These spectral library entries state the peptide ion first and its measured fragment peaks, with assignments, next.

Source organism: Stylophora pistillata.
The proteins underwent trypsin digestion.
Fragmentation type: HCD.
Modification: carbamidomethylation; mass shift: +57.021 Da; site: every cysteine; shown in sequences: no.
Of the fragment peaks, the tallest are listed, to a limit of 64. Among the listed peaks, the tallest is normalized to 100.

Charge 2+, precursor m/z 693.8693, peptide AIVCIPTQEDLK
120.0810 43
129.1024 75 y1-H2O
130.0868 17 y1-NH3
136.0759 44
147.1130 39 y1
155.1174 17
157.1336 52 a2
171.0761 11
171.1127 23
172.0715 10
173.1284 16
175.1196 29
183.1128 12
183.1489 13
185.1285 54 b2
187.1440 17
197.1291 18
199.1083 16
199.1807 71
201.0872 15
201.1233 22
207.1127 19
215.1393 25
219.1159 31
226.1188 10
227.1753 26
229.1185 11
235.1096 18
242.1491 11
243.1339 11
244.1643 10
247.1104 10
260.1056 29
260.1968 29 y2
284.1963 12 b3
303.3971 18
353.2184 12
397.2089 29
415.2180 14
444.2254 14 b4
571.2390 13 int. PTQED
605.3045 13
606.2402 13
661.3223 16
679.3389 18
684.3486 14
684.8570 16 precursor-H2O++
720.3661 12
789.3896 16
812.4113 10 y7-H2O
819.4324 12
820.4103 10
826.4092 14
830.4266 100 y7
865.4331 46
876.4266 12
926.4454 13
933.5176 11
943.5057 24 y8
1054.4971 18
1088.5411 14
1103.5419 23 y9
1191.5862 15
1202.5941 13
Confidence in the match: near certain, 99%

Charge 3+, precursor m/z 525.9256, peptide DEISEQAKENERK
126.9201 4
126.9296 3
129.1024 46 y1-H2O
130.0864 8 y1-NH3
131.1174 10
147.1125 12 y1
181.0607 19
197.1292 3
197.7017 3
197.7203 2
199.0710 11
201.1238 3 int. IS
217.0598 3
217.0817 60 a2
225.1230 4
240.1347 7
242.1516 7
245.0769 62 b2
275.2068 7
345.1405 3 int. SEQ
416.1760 2 int. SEQA
437.7362 9 y7++
475.2829 2
485.2748 2
492.7644 8 y8-H2O++
493.2579 10 y8-NH3++
501.7696 10 y8++
513.9347 3
514.2712 3
516.7826 8
545.7570 15
557.2869 4 y9-H2O++
566.2880 9 y9++
594.3031 3
600.8051 2 y10-H2O++
601.2947 12 y10-NH3++
602.3076 13
604.3266 8
609.8073 100 y10++
657.3377 11 y5-H2O
658.3322 3
666.3496 89 y11++
675.3400 12 y5
721.8644 3 y12-H2O++
722.3649 4 y12-NH3++
722.8734 8
731.3783 3
803.4365 13 y6
874.4655 12 y7
1058.4814 2
1059.4962 3
Confidence in the match: near certain, 99%

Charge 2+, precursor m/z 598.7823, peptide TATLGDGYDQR
127.1958 2
127.2090 3
128.1063 3
129.1023 4
143.1173 2
145.0972 21 a2
147.1130 2
173.0923 30 b2
173.1283 10
175.1198 10 y1
183.1132 3
185.1649 49
185.1825 3
187.1085 2
187.1439 25 int. TL-CO
197.1289 3 int. TL-H2O
197.7908 12
201.1238 11
213.1595 38
215.1391 7 int. TL
229.1167 3
230.1147 3
242.1503 3
244.1658 9
246.1275 8
256.1297 22 b3-H2O
268.1651 2
274.1408 18 b3
303.1766 36 y2
307.1451 2
341.2179 4
369.2142 3 b4-H2O
503.7325 2 y9-H2O++
591.2563 3
638.2870 32 y5
655.2551 12
706.2857 9
753.3193 15 y6
768.3168 10
770.2783 15
810.3375 100 y7
821.3057 11
867.3007 3
885.3044 22
897.3604 14
920.3767 11
923.4198 24 y8
924.4091 11
984.3776 23
996.4230 13
1024.4633 24 y9
1097.4813 7
Confidence in the match: near certain, 99%

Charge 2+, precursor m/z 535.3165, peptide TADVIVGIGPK
120.0810 19
126.9433 5
127.0866 3
129.1024 17 y1-H2O
130.0866 5 y1-NH3
136.0757 8
143.1181 2
145.0971 96 a2
147.1128 12 y1
155.0813 3 b2-H2O
157.0969 3 int. VG
159.0759 3 int. AD-CO
169.0971 2
173.0921 58 b2
173.1277 2
175.1191 3
185.1649 3 int. VI-CO
187.0724 2 int. AD
187.1076 16 int. DV-CO
191.1176 8
197.1286 2
199.1805 7
213.1589 3 int. VI
215.1030 9 int. DV
216.1351 2
217.0822 7
219.1134 5
221.1278 2
226.1541 5 y2-H2O
227.1750 2
244.1652 18 y2
258.1451 2
270.1085 2 b3-H2O
272.1716 6
286.1385 3 int. ADV
288.1187 70 b3
301.1865 38 y3
328.1882 6 int. DVI
330.1653 2
342.2272 2 y7++
359.1916 16 a4
373.2149 3
387.1872 16 b4
402.2811 2
414.2734 9 y4
439.2181 2
454.2650 2 y5-NH3
471.2922 40 y5
472.2892 5
484.2775 4
500.2684 3 b5
519.3037 2
531.3244 5
570.3610 57 y6
626.3476 3
630.3891 2
683.4449 75 y7
745.4188 6
782.5134 32 y8
843.4852 2
852.4083 7
897.5402 100 y9
923.4442 2
968.5775 9 y10
Confidence in the match: near certain, 99%

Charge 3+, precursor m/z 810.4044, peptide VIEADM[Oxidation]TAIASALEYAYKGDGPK
120.0807 65
129.1021 66 y1-H2O
130.0860 12 y1-NH3
136.0755 59 imm(Y)
147.1125 22 y1
159.0757 13 int. AS
169.0966 12
171.1121 12
173.1278 18
175.1193 20
185.1645 100 a2
186.1236 20 int. KG
187.0706 12 int. AD
187.1444 18
201.1229 23
213.1595 49 b2
214.1176 15
215.1398 22 int. IE-CO
226.1184 29
229.1171 18
235.1074 11 int. YA
242.1492 12
243.1328 14 int. IE
301.1869 21 y3
327.2010 11
342.2000 12 b3
522.2650 16
601.3496 18
627.8539 25
628.3508 28
735.3615 24 y14++
764.3878 11 y7
775.3974 12
791.8998 11 y15++
792.3977 14 y15++ M+1
797.3994 11
801.3750 12
817.4283 16 y8-H2O
827.4404 18 y16++
835.4200 14 y8
850.9423 13
851.4557 16
869.4524 12 y17-NH3++
877.9594 18 y17++
910.4775 13
916.5057 22
931.5063 20
934.9901 13
945.4644 11
998.4935 25 y9
1009.4828 11
1012.4875 12
1029.5842 12
1044.5177 16 y20++
1109.0272 13 y21++
1127.5354 24 y10
1174.6028 16
1240.6262 23 y11
1254.6854 12
1398.6887 23 y13
1399.6648 11
1469.7242 31 y14
1470.7034 15
1582.7920 13 y15
Confidence in the match: near certain, 99%

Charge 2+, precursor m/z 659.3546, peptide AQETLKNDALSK
129.1024 82 y1-H2O
130.0865 27 y1-NH3
136.0757 10
147.1128 54 y1
175.1188 10
182.1292 15
183.0764 46 b2-NH3
183.1130 28 int. LS-H2O
187.0715 25 int. DA
200.1031 98 b2
200.1381 33
201.1232 13 int. LS
211.1073 11
216.1339 24 y2-H2O
234.1448 100 y2
242.1501 9
258.1087 12 int. QE
262.1400 16
286.1389 10
302.0972 10
303.3793 14
329.1464 27 b3
347.2292 14 y3
369.1764 10
387.1859 10 int. DALS
412.1825 12 b4-H2O
418.2665 37 y4
430.1959 17 b4
495.2846 12 y9++
525.2661 15 b5-H2O
542.2931 24
543.2849 14
550.8043 23 y10-H2O++
553.2950 12
559.8060 33 y10++
614.8317 12 y11-H2O++
615.3252 26 y11-NH3++
623.8342 16 y11++
629.3199 14 y6-H2O
640.8189 9
641.8377 23
647.3376 41 y6
649.8282 43
650.3342 56
769.3605 28
775.4318 57 y7
776.4254 11
888.5177 37 y8
900.4437 24 b8
902.4380 10
903.4471 11
932.4229 34
960.4952 15
971.4736 25 b9
972.4973 11
989.5633 55 y9
990.5483 14
1033.4720 37
1084.5669 20 b10
1089.5291 32
1090.5189 12
1100.5983 23 y10-H2O
1118.6051 94 y10
1171.5923 10 b11
Confidence in the match: near certain, 99%